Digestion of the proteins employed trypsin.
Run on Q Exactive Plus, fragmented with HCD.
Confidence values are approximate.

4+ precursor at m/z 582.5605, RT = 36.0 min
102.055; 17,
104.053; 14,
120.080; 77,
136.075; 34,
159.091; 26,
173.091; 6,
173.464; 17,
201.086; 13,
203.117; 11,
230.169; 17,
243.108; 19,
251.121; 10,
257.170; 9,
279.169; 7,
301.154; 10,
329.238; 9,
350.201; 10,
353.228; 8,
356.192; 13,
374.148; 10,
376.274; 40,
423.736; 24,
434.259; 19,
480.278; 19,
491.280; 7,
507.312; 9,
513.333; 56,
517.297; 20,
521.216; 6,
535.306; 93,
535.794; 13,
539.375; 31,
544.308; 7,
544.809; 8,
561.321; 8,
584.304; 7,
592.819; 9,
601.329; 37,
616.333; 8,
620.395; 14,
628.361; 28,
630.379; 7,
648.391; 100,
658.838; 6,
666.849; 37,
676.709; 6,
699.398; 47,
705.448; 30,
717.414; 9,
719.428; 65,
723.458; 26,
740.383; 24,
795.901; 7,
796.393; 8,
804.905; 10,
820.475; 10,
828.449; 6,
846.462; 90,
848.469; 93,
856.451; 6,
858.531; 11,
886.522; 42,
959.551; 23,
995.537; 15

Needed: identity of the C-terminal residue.
Lysine, written K.

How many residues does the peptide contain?
16 amino acid residues.

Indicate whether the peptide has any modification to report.
Yes, specifically a TMT 6/10/11-plex tag on the N-terminus, deamidation on N14 and a TMT 6/10/11-plex tag on K16.

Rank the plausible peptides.
(tmt)-GFTLAEFMNQLFAN(deam)HK(tmt)
Confidence: 99%
Competing matches: none

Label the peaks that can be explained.
* 648.391 = b4+
* 535.306 = b3+
* 848.469 = b6+
* 846.462 = y5+
* 120.080 = immonium F
* 719.428 = b5+
* 513.333 = y2+
* 699.398 = y4+
* 376.274 = y1+
* 601.329 = y8++
* 666.849 = y9++
* 628.361 = y3+
* 740.383 = y10++
* 423.736 = y5++
* 959.551 = y6+
* 517.297 = b3-H2O+
* 480.278 = y6++
* 243.108 = NQ internal
* 434.259 = b2+
* 102.055 = immonium E
* 230.169 = cleaved tag
* 995.537 = b7+
* 620.395 = a4+
* 104.053 = immonium M
* 535.794 = y7-NH3++
* 356.192 = NQL internal
* 201.086 = AE internal
* 804.905 = y11++
* 350.201 = y4++
* 374.148 = MNQ internal
* 820.475 = a6+
* 507.312 = a3+
* 592.819 = y8-NH3++
* 257.170 = y2++
* 796.393 = y11-NH3++
* 544.809 = y7++ M+1
* 544.308 = y7++
* 795.901 = y11-H2O++
* 630.379 = b4-H2O+
* 521.216 = FMNQ internal
* 173.091 = AE-CO internal

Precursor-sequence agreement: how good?
The m/z should be 582.5619 in theory, so the error is -2.4 ppm.

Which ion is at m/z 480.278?
The peak at m/z 480.278 is assigned to y6++, which represents the last 6 residues (LFANHK), charge 2+.